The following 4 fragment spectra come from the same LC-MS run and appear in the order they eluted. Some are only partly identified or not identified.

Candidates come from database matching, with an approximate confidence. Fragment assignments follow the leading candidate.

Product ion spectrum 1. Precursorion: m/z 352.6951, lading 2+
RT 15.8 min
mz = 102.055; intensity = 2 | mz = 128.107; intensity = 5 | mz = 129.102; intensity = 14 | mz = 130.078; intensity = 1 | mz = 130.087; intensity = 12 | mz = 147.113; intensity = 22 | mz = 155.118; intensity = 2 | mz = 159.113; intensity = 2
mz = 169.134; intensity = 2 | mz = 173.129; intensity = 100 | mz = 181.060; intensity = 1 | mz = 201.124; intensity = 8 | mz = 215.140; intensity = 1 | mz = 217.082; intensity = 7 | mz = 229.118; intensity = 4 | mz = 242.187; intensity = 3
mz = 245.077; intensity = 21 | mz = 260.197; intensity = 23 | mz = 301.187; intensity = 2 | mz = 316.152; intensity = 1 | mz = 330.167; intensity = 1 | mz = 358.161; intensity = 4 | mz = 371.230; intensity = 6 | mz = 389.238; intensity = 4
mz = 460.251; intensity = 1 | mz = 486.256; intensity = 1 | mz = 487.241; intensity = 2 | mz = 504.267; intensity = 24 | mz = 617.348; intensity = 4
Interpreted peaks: -
Top candidate: no reliable match

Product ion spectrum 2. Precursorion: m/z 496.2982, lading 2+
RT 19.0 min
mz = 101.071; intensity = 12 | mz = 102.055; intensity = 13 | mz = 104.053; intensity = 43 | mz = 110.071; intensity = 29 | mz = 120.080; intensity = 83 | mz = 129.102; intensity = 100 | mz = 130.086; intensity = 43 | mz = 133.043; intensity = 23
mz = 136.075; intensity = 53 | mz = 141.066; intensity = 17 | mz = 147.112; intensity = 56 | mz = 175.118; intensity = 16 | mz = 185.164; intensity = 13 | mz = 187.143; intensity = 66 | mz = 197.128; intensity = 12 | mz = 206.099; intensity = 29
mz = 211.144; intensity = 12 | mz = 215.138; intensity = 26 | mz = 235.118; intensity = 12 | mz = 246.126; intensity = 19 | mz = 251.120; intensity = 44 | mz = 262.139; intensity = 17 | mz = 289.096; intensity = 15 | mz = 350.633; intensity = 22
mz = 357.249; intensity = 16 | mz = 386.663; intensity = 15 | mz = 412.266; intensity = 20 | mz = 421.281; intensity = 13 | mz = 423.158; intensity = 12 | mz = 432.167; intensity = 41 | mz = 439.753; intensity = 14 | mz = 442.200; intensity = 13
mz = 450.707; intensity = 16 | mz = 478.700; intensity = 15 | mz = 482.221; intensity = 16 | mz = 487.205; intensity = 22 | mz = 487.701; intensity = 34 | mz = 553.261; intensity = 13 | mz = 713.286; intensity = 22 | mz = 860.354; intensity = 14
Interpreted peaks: -
Top candidate: no reliable match

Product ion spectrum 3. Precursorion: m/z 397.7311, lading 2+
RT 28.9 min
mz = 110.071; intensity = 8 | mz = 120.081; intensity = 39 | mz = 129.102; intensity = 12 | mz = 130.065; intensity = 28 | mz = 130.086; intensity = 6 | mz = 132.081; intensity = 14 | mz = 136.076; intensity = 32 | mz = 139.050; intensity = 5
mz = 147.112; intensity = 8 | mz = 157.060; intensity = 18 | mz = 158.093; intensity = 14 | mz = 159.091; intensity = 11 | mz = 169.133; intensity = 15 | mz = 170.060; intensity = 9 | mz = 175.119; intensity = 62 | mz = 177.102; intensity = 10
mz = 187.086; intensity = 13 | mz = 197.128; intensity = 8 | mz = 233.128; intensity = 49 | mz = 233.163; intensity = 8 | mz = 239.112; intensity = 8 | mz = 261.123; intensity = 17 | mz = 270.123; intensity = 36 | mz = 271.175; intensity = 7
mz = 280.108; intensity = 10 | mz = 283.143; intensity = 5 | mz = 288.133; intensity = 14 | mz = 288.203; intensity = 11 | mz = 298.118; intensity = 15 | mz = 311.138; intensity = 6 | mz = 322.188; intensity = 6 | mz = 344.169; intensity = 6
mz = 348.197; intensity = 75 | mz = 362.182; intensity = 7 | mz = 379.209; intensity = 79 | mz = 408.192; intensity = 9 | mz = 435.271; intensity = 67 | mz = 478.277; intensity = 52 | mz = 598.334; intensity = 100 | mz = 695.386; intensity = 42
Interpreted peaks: -
Top candidate: no peptide assigned

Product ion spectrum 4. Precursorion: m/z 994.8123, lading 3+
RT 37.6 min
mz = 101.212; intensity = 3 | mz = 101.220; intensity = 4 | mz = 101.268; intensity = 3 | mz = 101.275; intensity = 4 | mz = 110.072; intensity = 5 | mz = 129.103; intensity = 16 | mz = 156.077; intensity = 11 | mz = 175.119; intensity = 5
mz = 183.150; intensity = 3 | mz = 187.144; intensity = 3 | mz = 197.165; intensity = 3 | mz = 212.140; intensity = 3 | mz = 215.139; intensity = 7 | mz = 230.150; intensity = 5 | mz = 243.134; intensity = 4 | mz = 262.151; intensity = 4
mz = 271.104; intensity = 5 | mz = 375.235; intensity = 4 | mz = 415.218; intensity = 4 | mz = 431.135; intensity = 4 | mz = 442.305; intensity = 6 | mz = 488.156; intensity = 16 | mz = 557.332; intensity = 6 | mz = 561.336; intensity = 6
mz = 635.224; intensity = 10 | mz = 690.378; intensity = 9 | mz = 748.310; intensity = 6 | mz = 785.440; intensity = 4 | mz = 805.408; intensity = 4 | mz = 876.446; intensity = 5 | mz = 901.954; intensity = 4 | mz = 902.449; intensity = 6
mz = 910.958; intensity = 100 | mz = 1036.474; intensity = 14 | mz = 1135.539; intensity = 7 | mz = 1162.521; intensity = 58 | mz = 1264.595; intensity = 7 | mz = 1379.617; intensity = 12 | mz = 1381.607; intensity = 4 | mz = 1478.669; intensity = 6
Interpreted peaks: -
Top candidate: no confident match

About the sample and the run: Sample from Salmo salar. Naive Atlantic salmon were challenged with the amoeba Paramoeba perurans, the cause of amoebic gill disease, and gill and serum were sampled from unchallenged controls and at 2, 3, 4, 7, 9, 11 and 14 days post-inoculation (four fish per timepoint). Label-free proteomics compared each timepoint with naive controls to characterise the early host immune response. This deposit holds serum runs only. Recorded for this sample: material: blood serum. Protease used: trypsin. Instrument = Q Exactive; fragmentation = HCD.